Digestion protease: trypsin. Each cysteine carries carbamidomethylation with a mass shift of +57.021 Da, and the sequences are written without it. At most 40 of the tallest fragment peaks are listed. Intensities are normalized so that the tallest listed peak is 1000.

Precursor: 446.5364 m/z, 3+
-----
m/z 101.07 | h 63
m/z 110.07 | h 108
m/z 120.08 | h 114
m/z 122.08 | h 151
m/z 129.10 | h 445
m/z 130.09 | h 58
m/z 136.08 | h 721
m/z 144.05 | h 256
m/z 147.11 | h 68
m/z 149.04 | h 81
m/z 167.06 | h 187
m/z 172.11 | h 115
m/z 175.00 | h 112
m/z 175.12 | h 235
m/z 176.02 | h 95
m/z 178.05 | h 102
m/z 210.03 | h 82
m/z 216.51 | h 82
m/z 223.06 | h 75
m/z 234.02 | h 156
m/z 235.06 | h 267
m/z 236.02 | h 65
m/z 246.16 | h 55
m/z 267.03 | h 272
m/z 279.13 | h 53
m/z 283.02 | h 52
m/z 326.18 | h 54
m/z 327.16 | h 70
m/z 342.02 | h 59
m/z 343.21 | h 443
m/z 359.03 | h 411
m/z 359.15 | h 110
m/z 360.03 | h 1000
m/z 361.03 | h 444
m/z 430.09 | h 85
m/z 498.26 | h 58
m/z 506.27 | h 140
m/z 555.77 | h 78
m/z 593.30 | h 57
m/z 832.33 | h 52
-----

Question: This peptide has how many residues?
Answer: It has 10 residues.

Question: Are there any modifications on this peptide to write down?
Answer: Yes. Modification entry: oxidation on M4.

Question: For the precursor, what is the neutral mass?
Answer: Applying (m/z − 1.00728) × 3 yields 1336.587 Da.

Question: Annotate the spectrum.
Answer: 175.12 = y1, 246.16 = y2, 343.21 = y3, 172.11 = y3(2+), 506.27 = y4, 593.30 = y5, 832.33 = b6, 326.18 = y3-17, 136.08 = imm Y

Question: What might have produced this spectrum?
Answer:
#1 YDRM(+15.99)YSYPAR: 0.99

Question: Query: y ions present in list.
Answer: y1, y2, y3, y4 and y5.

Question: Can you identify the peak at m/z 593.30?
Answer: The ion at m/z 593.30 is y5, corresponding to the last 5 residues (SYPAR), charge 1+.

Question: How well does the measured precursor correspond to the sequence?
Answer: Referenced to the computed m/z of 446.5363, the error is +0.3 ppm.